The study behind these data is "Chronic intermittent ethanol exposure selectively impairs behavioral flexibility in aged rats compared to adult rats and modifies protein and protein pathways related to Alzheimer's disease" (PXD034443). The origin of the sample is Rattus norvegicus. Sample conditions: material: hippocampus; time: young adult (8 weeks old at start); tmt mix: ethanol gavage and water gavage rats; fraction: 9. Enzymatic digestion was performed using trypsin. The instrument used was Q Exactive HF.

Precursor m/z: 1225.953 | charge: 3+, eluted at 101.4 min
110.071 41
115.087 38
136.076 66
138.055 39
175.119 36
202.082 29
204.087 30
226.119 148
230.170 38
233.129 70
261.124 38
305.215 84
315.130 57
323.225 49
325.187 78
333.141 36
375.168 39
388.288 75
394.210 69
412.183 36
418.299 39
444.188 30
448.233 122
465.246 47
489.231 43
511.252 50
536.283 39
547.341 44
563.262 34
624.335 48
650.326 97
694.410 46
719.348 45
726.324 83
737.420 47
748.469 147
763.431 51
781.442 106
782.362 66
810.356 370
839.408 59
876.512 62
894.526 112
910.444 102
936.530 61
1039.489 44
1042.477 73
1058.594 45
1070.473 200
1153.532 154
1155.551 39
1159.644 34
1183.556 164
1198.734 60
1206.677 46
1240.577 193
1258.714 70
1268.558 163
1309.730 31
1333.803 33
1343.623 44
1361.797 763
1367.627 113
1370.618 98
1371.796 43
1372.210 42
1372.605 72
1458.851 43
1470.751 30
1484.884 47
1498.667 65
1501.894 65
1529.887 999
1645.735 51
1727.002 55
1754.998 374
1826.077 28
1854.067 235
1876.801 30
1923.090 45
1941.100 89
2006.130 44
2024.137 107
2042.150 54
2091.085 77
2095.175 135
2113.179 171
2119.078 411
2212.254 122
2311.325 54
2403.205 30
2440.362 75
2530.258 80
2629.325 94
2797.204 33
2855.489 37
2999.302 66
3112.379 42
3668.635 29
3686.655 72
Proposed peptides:
1. (tmtpro)-C(cam)ANC(cam)PYLGMPAFK(tmtpro)PGEQVLLSSSNLQDA - 0.90
Modifications: a TMTpro tag on the N-terminus, carbamidomethylation on C1, carbamidomethylation on C4 and a TMTpro tag on K13
Molecular formula: C148[13C]14H257N37[15N]4O49S3
Monoisotopic mass: 3674.8392 Da
Protein match: Anamorsin (Ciapin1, Q5XID1)
Protein positions: 282-309
Taxon: Rattus norvegicus
Measured neutral mass: 3674.837 Da
Order not shown by the fragments: P5-Y6, M9-K13, P14-Q17, S21-L25, Q26-A28
Annotated peaks: 2119.08 [b_13]; 810.36 [b_4]; 1070.47 [b_6]; 1240.58 [b_8]; 1183.56 [b_7]; 650.33 [b_3]; 2629.33 [b_18]; 305.22 [whole tag]; 2530.26 [b_17]; 2091.09 [a_13]; 1042.48 [a_6]; 782.36 [a_4]; 136.08 [imm Y]; 315.13 [y_3-H2O]; 465.25 [b_1]; 536.28 [b_2]; 2855.49 [b_20]; 333.14 [y_3]